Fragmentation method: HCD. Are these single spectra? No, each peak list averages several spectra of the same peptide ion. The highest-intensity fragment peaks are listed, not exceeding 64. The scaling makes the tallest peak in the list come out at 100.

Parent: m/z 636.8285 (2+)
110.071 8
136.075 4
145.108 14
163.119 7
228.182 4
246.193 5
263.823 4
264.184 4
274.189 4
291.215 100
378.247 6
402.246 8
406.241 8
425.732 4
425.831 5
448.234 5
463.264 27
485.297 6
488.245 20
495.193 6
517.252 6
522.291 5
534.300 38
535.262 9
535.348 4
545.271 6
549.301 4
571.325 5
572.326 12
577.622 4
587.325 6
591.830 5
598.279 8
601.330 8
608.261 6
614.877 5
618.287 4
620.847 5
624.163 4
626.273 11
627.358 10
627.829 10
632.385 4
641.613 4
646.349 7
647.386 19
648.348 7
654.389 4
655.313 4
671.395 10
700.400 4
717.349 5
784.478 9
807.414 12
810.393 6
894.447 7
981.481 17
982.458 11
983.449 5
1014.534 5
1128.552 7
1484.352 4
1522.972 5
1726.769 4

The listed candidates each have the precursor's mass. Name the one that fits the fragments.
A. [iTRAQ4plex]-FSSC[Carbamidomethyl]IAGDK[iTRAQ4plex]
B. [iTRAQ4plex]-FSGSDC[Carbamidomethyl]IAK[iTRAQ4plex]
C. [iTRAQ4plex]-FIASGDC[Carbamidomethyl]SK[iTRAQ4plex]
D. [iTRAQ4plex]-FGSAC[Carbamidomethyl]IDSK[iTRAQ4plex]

A, which is [iTRAQ4plex]-FSSC[Carbamidomethyl]IAGDK[iTRAQ4plex]. The counts of b and y ions that match are 10 for A, 4 for B, 4 for C and 4 for D.

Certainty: 99%
Fragment assignments: y1+ = 291.215, y2+ = 406.241, y3+ = 463.264, y4+ = 534.300, y5+ = 647.386, y6+ = 807.414, y7+ = 894.447, y8+ = 981.481, b4+ = 626.273, b6+ = 810.393, y1-NH3+ = 274.189, b3-H2O+ = 448.234, b4-H2O+ = 608.261, a1+ = 264.184, a4+ = 598.279, precursor-H2O++ = 627.829, intact tag = 145.108